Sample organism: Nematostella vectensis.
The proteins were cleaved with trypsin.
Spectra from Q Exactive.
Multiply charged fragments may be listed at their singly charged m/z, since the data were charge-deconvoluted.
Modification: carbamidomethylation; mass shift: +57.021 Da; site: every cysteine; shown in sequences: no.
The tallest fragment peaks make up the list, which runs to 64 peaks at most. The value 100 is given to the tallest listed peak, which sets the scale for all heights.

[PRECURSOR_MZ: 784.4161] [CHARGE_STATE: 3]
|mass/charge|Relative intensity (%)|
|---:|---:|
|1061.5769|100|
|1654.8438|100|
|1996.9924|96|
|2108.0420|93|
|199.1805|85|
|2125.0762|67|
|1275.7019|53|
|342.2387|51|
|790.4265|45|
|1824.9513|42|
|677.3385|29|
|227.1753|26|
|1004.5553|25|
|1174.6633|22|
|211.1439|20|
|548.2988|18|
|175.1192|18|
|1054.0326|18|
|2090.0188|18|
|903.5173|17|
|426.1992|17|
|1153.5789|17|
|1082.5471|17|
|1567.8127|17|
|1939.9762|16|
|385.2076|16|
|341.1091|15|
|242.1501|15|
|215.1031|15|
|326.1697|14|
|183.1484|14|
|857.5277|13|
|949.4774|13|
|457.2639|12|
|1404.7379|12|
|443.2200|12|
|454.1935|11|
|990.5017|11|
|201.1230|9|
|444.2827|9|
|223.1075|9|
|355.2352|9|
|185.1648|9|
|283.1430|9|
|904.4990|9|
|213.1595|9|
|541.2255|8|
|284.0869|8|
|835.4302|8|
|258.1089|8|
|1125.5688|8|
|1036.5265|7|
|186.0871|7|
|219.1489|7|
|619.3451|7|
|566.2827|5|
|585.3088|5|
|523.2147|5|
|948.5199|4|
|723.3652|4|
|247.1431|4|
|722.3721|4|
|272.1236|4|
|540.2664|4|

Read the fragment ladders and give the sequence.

The precursor sits at m/z 784.4161 with charge 3+, so the neutral mass is 2350.226 Da.

Take water plus a proton (19.018) as the start and read the y series from the C-terminus:
y1 175.1192: +156.1014 = R
y 548.2988: +373.1796 = a gap of unknown composition
y 677.3385: +129.0397 = E
y 790.4265: +113.0880 = L/I
y 903.5173: +113.0908 = L/I
y 1004.5553: +101.0380 = T
y 1061.5769: +57.0216 = G
y 1174.6633: +113.0864 = L/I
y 1275.7019: +101.0386 = T
y 1404.7379: +129.0360 = E
y 1567.8127: +163.0748 = Y
y 1654.8438: +87.0311 = S
y 1824.9513: +170.1075 = perhaps A + V, or G + L/I (order unknown)
y 1939.9762: +115.0249 = D
y 1996.9924: +57.0162 = G
Mass difference, last y ion to MH+: 354.24 = a gap of unknown composition

We read the b series from the N-terminus, starting from a proton (1.007):
b2 227.1753: +226.1680 = a mass that would fit L/I + L/I
b3 355.2352: +128.0599 = Q

These steps get as far as [gap 226.1680]QGD[gap 170.1075]SYETLGTLLE[gap 373.1796]R, leaving the gaps open. Mass does not tell L from I, so L stands for either.

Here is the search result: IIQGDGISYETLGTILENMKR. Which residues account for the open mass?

The gap of 226.1680 is II, calculated 226.168.
The gap of 170.1075 is GI, calculated 170.106.
The gap of 373.1796 is NMK, calculated 373.178.
Its calculated mass is 2350.220 Da, and the precursor gives 2350.226.

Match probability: 99%
Fragment assignments:
  175.1192 y1
  186.0871 int QG
  199.1805 a2
  201.1230 int IS
  227.1753 b2
  242.1501 int IQ
  355.2352 b3
  457.2639 int TILE
  548.2988 y4
  677.3385 y5
  790.4265 y6
  903.5173 y7
  990.5017 y18-NH3++
  1004.5553 y8
  1054.0326 y19-H2O++
  1061.5769 y9
  1174.6633 y10
  1275.7019 y11
  1404.7379 y12
  1567.8127 y13
  1654.8438 y14
  1824.9513 y16
  1939.9762 y17
  1996.9924 y18
  2108.0420 y19-NH3
  2125.0762 y19